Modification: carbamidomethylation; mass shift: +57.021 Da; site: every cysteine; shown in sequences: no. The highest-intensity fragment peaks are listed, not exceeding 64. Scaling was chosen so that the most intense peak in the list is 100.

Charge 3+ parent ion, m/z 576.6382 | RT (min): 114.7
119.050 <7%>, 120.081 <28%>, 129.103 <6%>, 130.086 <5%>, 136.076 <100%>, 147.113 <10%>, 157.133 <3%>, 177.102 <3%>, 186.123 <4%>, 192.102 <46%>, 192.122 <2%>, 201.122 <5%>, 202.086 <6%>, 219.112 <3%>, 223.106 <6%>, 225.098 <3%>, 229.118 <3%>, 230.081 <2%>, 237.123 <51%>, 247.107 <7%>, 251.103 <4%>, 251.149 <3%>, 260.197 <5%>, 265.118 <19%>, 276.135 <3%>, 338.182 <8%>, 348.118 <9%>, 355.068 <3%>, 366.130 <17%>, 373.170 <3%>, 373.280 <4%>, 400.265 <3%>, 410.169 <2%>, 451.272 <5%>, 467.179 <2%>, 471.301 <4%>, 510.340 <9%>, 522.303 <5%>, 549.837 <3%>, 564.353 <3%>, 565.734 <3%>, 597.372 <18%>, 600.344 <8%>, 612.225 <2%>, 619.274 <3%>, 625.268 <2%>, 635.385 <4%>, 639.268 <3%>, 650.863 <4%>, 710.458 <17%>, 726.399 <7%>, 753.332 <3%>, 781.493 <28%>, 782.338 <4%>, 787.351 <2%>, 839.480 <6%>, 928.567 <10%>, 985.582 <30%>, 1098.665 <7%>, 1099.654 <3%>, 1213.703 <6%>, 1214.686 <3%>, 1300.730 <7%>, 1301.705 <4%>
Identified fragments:
120.081  F immonium
129.103  y(1)-H2O
130.086  y(1)-NH3
136.076  Y immonium
147.113  y(1)
201.122  internal LS
219.112  internal FA
223.106  internal YS-CO
225.098  internal SH
229.118  internal DL
237.123  a(2)
247.107  b(2)-H2O
251.103  internal YS
251.149  internal HL
260.197  y(2)
265.118  b(2)
276.135  internal GFA
338.182  internal LSH
348.118  internal YSD-H2O
366.130  internal YSD
373.170  internal SDLG
373.280  y(3)
410.169  b(3)-H2O
467.179  internal TYSD
510.340  y(4)
549.837  y(10)^2+
597.372  y(5)
612.225  b(5)-H2O
650.863  y(12)^2+
710.458  y(6)
781.493  y(7)
782.338  b(7)-H2O
928.567  y(8)
985.582  y(9)
1098.665  y(10)
1213.703  y(11)
1300.730  y(12)
Leading candidate: YTYSDLGFALSHLLK
Confidence: near certain
Next best: none found
Formula: C82H122N18O23; Mass error: -0.1 ppm; Observed mass: 1726.893 Da

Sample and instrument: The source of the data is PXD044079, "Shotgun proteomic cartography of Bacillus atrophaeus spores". The sample is from Bacillus atrophaeus ATCC 9372. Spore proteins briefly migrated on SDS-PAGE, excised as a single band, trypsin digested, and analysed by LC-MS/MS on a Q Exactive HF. Sample conditions: strain: ATCC 9372; material: spores; extract: SDS-PAGE single band, trypsin digest. For digestion, trypsin was used. Data were collected on Q Exactive HF.